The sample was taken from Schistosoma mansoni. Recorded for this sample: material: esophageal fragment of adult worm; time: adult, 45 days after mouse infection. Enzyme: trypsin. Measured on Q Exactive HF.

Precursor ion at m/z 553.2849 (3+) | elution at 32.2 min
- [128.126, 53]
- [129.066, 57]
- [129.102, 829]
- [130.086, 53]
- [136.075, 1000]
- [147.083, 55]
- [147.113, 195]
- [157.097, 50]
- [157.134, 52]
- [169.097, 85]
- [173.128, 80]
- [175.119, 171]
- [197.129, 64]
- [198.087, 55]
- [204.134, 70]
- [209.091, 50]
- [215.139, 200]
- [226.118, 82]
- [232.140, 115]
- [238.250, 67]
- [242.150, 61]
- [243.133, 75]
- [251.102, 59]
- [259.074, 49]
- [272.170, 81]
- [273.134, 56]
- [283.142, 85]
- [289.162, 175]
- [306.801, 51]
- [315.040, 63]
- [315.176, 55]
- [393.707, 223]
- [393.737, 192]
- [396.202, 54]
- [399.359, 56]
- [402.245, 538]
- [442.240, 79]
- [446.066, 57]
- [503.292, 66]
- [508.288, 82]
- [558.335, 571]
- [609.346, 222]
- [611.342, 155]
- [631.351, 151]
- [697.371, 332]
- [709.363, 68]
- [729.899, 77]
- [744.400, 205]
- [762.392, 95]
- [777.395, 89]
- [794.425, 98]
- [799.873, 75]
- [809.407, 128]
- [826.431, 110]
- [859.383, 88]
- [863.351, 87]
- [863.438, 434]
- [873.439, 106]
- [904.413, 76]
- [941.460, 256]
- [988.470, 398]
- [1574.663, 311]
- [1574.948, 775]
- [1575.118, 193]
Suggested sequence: GALGDKKDEGEGVLGGR, 99%
Modifications: none | Precursor error: -6.2 ppm | Bonds covered: 10 of 16 | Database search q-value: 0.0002
Annotation: 129.066 -> b2; 175.119 -> y1; 232.140 -> y2; 242.150 -> b3; 289.162 -> y3; 402.245 -> y4; 558.335 -> y6; 744.400 -> y8; 873.439 -> y9; 988.470 -> y10